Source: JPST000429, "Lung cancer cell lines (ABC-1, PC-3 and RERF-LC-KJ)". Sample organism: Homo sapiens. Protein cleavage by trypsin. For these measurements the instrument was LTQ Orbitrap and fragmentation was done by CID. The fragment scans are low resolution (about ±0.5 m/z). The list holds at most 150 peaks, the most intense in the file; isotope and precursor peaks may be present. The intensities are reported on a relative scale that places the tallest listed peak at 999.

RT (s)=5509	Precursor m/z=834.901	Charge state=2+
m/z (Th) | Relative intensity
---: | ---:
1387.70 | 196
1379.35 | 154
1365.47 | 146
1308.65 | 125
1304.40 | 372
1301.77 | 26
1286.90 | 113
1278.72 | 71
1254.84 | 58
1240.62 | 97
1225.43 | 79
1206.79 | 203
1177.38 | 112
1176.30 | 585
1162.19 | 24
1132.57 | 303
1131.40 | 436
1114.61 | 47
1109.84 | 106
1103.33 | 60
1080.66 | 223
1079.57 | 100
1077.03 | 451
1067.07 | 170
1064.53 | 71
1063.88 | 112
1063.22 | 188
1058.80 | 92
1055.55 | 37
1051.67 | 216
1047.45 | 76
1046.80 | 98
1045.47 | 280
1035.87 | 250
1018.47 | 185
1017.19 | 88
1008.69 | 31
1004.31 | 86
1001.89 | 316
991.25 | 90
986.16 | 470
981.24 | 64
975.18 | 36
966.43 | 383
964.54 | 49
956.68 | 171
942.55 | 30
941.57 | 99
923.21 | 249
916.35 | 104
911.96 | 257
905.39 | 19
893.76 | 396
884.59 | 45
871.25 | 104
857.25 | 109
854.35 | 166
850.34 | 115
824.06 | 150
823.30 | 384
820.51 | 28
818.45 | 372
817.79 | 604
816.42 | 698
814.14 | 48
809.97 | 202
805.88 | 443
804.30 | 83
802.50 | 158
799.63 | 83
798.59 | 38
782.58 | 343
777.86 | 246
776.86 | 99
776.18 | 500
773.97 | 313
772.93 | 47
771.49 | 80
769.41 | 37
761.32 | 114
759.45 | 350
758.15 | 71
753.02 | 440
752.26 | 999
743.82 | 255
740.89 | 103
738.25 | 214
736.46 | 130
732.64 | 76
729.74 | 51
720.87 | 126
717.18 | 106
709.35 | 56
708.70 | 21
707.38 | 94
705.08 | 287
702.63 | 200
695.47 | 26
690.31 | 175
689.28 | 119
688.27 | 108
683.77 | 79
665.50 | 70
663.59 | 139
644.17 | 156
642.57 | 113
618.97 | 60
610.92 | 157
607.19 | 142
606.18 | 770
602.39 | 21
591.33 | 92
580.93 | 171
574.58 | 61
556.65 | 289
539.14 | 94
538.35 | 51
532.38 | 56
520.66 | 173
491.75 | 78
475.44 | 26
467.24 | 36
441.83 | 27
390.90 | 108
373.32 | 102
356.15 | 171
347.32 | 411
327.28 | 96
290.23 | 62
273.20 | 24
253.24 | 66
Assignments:
* 606.18 = y5
* 705.08 = y6 +V
* 776.18 = y7 +A
* 905.39 = y8 +E
* 1131.40 = y10 +PE
* 390.90 = b3 +EFN
* 1063.22 = b9
* 1176.30 = b10 +L
* 1304.40 = b11 +Q
* 1132.57 = y10 isotope
* 1177.38 = b10 isotope
Best match: EFNFPEEAVLQQAF
Chance of being right: 98%
Chemical formula: C78H109N17O24
Calculated monoisotopic mass: 1667.7831 Da
Explained intensity: 16%
Cleavages seen: 8 of 13
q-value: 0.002
Source protein: Serine/threonine-protein phosphatase 6 regulatory subunit 1 (PPP6R1, Q9UPN7)
Location: 540-553
Precursor neutral mass: 1667.787 Da